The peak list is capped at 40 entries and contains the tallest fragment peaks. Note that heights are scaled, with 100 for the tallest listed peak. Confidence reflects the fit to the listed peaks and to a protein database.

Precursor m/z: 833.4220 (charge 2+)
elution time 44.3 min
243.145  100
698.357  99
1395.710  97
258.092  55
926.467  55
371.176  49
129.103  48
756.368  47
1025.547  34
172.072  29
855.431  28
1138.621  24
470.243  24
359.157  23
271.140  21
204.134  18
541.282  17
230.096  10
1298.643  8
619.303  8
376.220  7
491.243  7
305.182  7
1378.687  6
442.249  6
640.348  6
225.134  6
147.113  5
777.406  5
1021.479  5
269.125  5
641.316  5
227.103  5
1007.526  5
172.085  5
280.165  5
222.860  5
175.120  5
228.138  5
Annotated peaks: 147.113 = y1; 204.134 = y2; 305.182 = y3; 376.220 = y4; 491.243 = y5; 619.303 = y6; 756.368 = y7; 855.431 = y8; 926.467 = y9; 1025.547 = y10; 1138.621 = y11; 1298.643 = y12; 1395.710 = y13; 698.357 = y13 2+; 172.072 = b3; 271.140 = b4; 641.316 = b7; 129.103 = y1-H2O; 1007.526 = y10-H2O; 1378.687 = y13-NH3; 243.145 = a4; 230.096 = PC(+57.02)-CO internal; 258.092 = PC(+57.02) internal; 371.176 = PC(+57.02)L internal; 470.243 = VPC(+57.02)L internal; 541.282 = PC(+57.02)LVA internal; 640.348 = PC(+57.02)LVAV internal
Hits:
  GGGVPC(+57.02)LVAVHQDATGK | 99%
PTMs: carbamidomethylation on C6; Elemental formula: C70H116N22O23S; Precursor mass error: -0.6 ppm; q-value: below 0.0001; From protein: Ketol-acid reductoisomerase (NADP(+)) (ilvC, A1B2W3); Location: 144-160; Observed mass: 1664.829 Da

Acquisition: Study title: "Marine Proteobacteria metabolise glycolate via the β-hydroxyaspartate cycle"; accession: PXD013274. The sample under study is from Paracoccus denitrificans PD1222. Sample details: strain: PD1222; material: cells; time: mid-exponential phase; extract: SDS lysate, tryptic peptides (SP3). Peptides were generated by digestion with trypsin. Data acquired on Q Exactive.